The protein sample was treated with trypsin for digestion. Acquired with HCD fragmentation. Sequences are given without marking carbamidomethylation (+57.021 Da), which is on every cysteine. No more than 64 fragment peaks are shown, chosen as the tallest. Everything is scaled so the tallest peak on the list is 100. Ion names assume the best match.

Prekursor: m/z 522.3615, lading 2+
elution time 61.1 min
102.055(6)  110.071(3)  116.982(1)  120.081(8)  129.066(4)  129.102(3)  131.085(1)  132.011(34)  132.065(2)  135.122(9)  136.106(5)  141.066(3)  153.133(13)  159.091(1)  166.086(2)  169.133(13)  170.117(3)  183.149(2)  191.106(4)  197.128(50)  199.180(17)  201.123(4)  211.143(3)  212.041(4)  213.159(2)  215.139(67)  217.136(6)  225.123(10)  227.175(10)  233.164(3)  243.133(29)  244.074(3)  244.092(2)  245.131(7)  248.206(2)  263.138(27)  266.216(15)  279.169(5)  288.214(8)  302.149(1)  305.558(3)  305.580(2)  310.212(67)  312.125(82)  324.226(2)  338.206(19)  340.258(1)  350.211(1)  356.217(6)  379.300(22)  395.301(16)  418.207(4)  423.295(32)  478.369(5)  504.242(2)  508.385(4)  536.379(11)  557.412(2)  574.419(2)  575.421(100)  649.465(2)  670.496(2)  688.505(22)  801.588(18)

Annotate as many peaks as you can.
153.13 -> y1; 266.22 -> y2; 379.30 -> y3; 478.37 -> y4; 575.42 -> y5; 288.21 -> y5++; 688.51 -> y6; 801.59 -> y7; 243.13 -> b2; 356.22 -> b3; 135.12 -> y1-H2O; 136.11 -> y1-NH3; 248.21 -> y2-H2O; 225.12 -> b2-H2O; 338.21 -> b3-H2O; 102.06 -> a1; 215.14 -> a2; 169.13 -> internal PV-CO; 183.15 -> internal LP-CO; 197.13 -> internal PV; 199.18 -> internal LL-CO; 211.14 -> internal LP; 213.16 -> internal VL; 227.18 -> internal LL; 310.21 -> internal LPV; 324.23 -> internal LLP; 340.26 -> internal LLL; 423.30 -> internal LLPV

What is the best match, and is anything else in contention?
ELLLPVLIK[Label:13C(6)] [0.99]